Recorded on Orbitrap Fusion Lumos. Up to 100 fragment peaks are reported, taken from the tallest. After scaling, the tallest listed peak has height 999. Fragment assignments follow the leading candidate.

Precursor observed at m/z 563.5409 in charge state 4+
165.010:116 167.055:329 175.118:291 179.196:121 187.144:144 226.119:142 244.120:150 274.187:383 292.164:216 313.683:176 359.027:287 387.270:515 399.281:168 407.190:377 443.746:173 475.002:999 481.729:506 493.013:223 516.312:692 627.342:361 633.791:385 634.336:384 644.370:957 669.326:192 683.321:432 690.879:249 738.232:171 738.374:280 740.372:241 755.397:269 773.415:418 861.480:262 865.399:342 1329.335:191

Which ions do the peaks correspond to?
mz,ion
175.118,y1 +R
274.187,y2 +V
387.270,y3 +L
516.312,y4 +E
644.370,y5 +Q
773.415,y6 +E
292.164,b2 +YK
407.190,b3 +D
633.791,b10(2+)
683.321,b11(2+) +V
627.342,y5-17
313.683,y5-18(2+)
755.397,y6-18
634.336,b11-98(2+)
690.879,b12-98(2+)
226.119,internal PQ

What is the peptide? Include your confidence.
YKDPQS[Phospho]PKIEVLEQELVR - very strong, 99%